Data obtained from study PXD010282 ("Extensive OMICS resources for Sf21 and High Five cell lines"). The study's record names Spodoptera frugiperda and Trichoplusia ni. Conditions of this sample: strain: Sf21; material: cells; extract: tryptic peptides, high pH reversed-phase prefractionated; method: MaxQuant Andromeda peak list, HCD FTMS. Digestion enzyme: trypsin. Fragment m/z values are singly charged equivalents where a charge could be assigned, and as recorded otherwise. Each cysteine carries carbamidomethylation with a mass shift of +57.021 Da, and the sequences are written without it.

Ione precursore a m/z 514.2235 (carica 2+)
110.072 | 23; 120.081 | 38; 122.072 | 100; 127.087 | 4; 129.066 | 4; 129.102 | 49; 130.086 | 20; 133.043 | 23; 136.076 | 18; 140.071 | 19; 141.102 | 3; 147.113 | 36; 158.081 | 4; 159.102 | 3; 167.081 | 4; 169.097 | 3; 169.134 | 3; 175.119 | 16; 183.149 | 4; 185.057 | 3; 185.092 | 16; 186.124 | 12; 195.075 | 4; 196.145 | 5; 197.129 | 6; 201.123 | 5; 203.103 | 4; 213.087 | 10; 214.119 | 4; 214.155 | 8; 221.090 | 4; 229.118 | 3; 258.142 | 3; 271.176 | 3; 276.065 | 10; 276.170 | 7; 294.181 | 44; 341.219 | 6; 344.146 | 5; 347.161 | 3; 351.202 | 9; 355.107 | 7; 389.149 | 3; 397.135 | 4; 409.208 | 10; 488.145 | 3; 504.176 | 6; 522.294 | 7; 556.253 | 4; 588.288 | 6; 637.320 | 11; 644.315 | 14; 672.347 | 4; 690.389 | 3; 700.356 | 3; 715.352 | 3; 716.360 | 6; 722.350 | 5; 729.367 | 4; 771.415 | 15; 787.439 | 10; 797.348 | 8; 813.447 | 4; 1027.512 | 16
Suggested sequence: ETCDLDFK - 0.99
PTMs: only the fixed ones
Elemental formula: C43H66N10O17S
Precursor error: -0.4 ppm
Intensity explained: 40%
Backbone bonds with an ion: 6 of 7
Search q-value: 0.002
Matched peaks:
110.072 | 23 = ?; 120.081 | 38 = immonium F; 122.072 | 100 = ?; 127.087 | 4 = ?; 129.066 | 4 = ?; 129.102 | 49 = y1-18; 130.086 | 20 = y1-17; 133.043 | 23 = immonium C(cam); 136.076 | 18 = ?; 140.071 | 19 = ?; 141.102 | 3 = ?; 147.113 | 36 = y1; 158.081 | 4 = ?; 159.102 | 3 = ?; 167.081 | 4 = ?; 169.097 | 3 = ?; 169.134 | 3 = ?; 175.119 | 16 = ?; 183.149 | 4 = ?; 185.057 | 3 = ?; 185.092 | 16 = ?; 186.124 | 12 = ?; 195.075 | 4 = ?; 196.145 | 5 = ?; 197.129 | 6 = ?; 201.123 | 5 = ?; 203.103 | 4 = a2; 213.087 | 10 = b2-18; 214.119 | 4 = ?; 214.155 | 8 = ?; 221.090 | 4 = ?; 229.118 | 3 = ?; 258.142 | 3 = ?; 271.176 | 3 = ?; 276.065 | 10 = ?; 276.170 | 7 = y2-18; 294.181 | 44 = y2; 341.219 | 6 = ?; 344.146 | 5 = int. DLD; 347.161 | 3 = ?; 351.202 | 9 = ?; 355.107 | 7 = ?; 389.149 | 3 = int. CDL; 397.135 | 4 = ?; 409.208 | 10 = y3; 488.145 | 3 = b4-18; 504.176 | 6 = int. CDLD; 522.294 | 7 = y4; 556.253 | 4 = ?; 588.288 | 6 = ?; 637.320 | 11 = y5; 644.315 | 14 = ?; 672.347 | 4 = ?; 690.389 | 3 = ?; 700.356 | 3 = ?; 715.352 | 3 = ?; 716.360 | 6 = ?; 722.350 | 5 = ?; 729.367 | 4 = ?; 771.415 | 15 = ?; 787.439 | 10 = ?; 797.348 | 8 = y6; 813.447 | 4 = ?; 1027.512 | 16 = ?